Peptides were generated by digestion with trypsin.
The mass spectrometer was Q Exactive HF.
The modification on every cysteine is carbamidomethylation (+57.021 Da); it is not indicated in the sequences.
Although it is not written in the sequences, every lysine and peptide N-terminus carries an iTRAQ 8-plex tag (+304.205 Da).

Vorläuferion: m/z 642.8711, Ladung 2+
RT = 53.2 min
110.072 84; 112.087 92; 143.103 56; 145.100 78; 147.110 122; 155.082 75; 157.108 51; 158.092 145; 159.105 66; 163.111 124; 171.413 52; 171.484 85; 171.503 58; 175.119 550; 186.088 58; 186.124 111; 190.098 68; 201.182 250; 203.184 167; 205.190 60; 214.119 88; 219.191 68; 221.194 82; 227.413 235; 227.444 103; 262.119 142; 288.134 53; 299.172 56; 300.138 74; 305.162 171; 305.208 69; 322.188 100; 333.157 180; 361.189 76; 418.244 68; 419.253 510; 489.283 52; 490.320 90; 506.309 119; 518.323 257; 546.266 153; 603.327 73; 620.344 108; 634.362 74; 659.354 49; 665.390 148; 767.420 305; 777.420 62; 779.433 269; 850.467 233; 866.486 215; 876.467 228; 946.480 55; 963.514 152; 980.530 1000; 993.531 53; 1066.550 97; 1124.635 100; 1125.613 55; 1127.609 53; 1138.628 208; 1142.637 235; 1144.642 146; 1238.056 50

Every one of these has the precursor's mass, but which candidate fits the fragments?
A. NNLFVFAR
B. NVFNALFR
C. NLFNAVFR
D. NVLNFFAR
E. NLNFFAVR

Option B, NVFNALFR. Series b and y, matched ions: 3 for A, 11 for B, 4 for C, 5 for D and 3 for E.

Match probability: 99%
Fragment annotation: {"112.09": "immonium R-17", "157.11": "y1-18", "158.09": "y1-17", "175.12": "y1", "299.17": "int NAL", "305.16": "y2-17", "322.19": "y2", "333.16": "int FNA", "418.24": "y3-17", "419.25": "b1", "489.28": "y4-17", "490.32": "a2", "506.31": "y4", "518.32": "b2", "603.33": "y5-17", "620.34": "y5", "634.36": "prec-17^2", "665.39": "b3", "767.42": "y6", "779.43": "b4", "850.47": "b5", "866.49": "y7"}